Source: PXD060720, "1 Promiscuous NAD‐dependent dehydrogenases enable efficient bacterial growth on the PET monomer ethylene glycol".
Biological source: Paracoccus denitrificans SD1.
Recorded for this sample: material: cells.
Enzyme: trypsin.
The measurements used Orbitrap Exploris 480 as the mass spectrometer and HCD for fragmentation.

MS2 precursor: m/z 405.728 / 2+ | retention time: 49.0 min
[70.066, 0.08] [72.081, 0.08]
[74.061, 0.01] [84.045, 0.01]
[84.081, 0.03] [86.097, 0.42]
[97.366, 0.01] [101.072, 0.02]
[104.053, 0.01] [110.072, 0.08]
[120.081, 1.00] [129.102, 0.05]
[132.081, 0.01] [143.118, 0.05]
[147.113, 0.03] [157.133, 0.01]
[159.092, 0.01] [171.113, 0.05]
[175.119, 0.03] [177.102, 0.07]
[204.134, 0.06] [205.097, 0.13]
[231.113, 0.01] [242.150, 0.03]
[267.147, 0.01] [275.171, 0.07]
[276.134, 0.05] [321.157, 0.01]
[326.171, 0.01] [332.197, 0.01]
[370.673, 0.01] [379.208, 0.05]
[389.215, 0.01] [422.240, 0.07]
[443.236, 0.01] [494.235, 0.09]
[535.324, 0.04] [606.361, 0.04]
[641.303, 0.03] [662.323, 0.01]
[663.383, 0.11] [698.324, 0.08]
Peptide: FGALFAGK
Assignment confidence: 99%
Lower-ranked matches: none
Modified residues: none; Theoretical neutral mass: 809.4436 Da; Share of listed intensity explained: 73%; Bond coverage: 7 of 7; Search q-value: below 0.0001; Protein match: Sporulation domain protein (Pden_1869, A1B372); Location: 334-341; Organism: Paracoccus denitrificans
Ions assigned:
imm(K-NH3)	84.081
imm(L/I)	86.097
imm(F)	120.081
y1-H2O+	129.102
y1+	147.113
a2+	177.102
y2+	204.134
b2+	205.097
GAL internal	242.150
y3+	275.171
b3+	276.134
y7++	332.197
b4+	389.215
y4+	422.240
y5+	535.324
y6+	606.361
y7+	663.383